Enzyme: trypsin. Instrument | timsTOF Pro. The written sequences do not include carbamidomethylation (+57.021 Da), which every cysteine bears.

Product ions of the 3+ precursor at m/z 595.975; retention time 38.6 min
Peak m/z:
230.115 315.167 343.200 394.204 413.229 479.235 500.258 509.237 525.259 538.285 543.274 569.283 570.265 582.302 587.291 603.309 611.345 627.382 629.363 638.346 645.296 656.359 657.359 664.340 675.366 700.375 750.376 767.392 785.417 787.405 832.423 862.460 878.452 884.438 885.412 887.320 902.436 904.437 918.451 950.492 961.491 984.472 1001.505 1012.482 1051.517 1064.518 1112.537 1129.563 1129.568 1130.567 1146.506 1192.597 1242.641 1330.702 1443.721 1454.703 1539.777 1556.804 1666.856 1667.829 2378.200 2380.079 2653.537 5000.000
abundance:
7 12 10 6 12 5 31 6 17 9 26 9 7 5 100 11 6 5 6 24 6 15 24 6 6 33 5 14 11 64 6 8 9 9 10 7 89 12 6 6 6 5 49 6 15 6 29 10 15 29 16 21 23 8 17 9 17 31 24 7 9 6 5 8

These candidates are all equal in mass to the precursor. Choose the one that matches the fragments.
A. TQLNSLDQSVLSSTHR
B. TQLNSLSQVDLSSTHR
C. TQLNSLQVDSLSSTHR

Answer: C, TQLNSLQVDSLSSTHR. Totals of matched b and y ions: 11 for A, 11 for B and 16 for C.

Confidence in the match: 99%
Labelled peaks: b2+ (230.115); internal LNS (315.167); b3+ (343.200); y7++ (394.204); y3+ (413.229); y4+ (500.258); y5-H2O+ (569.283); y5-NH3+ (570.265); y5+ (587.291); a6+ (629.363); b6+ (657.359); y6+ (700.375); b7+ (785.417); y7+ (787.405); y8-NH3+ (885.412); y8+ (902.436); y9-NH3+ (984.472); y9+ (1001.505); y10-NH3+ (1112.537); y10+ (1129.563); y11+ (1242.641); y13+ (1443.721); y14-NH3+ (1539.777); y14+ (1556.804); y15-H2O+ (1666.856); y15-NH3+ (1667.829)